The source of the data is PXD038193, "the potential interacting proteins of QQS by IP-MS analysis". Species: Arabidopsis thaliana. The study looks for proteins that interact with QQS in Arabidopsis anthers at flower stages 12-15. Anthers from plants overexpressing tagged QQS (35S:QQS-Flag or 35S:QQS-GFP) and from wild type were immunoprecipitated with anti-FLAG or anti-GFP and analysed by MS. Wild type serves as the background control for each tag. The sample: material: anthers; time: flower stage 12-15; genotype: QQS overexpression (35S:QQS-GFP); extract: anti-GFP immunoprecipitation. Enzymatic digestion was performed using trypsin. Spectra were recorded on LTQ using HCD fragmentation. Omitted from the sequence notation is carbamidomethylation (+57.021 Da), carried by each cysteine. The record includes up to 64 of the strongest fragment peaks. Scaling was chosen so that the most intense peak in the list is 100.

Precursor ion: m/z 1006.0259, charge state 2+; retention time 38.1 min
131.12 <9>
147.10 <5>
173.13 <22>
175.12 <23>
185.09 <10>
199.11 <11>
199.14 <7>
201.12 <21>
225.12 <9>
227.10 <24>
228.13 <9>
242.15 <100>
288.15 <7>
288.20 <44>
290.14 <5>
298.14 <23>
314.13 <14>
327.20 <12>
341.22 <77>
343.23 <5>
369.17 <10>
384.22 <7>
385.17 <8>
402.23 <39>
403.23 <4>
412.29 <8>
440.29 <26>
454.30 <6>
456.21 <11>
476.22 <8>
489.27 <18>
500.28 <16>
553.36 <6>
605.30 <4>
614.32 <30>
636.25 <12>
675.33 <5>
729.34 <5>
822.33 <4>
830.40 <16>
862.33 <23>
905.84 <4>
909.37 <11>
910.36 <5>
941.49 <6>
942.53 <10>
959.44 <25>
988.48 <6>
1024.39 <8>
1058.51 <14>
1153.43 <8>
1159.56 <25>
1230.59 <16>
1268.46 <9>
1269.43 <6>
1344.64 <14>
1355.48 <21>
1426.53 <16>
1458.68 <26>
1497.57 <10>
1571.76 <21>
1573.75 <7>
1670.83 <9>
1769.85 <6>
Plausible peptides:
1) IQVVLNNATVETDNPDLR, probability 0.99
Elemental formula: C85H143N25O31
Calculated monoisotopic mass: 2010.0382 Da
Precursor error: -0.5 ppm
Matched intensity: 58%
Bond coverage: 15 of 17
Residues whose order the peaks leave open: I1-Q2, T12-D13
Annotation:
173.13: int. TV-CO
175.12: y1
199.14: int. VV
201.12: int. TV
225.12: b2-NH3
228.13: int. QV
242.15: b2
288.20: y2
327.20: int. QVV
341.22: b3
403.23: y3
412.29: a4
440.29: b4
500.28: y4
614.32: y5
830.40: y7
959.44: y8
1058.51: y9
1159.56: y10
1230.59: y11
1344.64: y12
1458.68: y13
1571.76: y14
1670.83: y15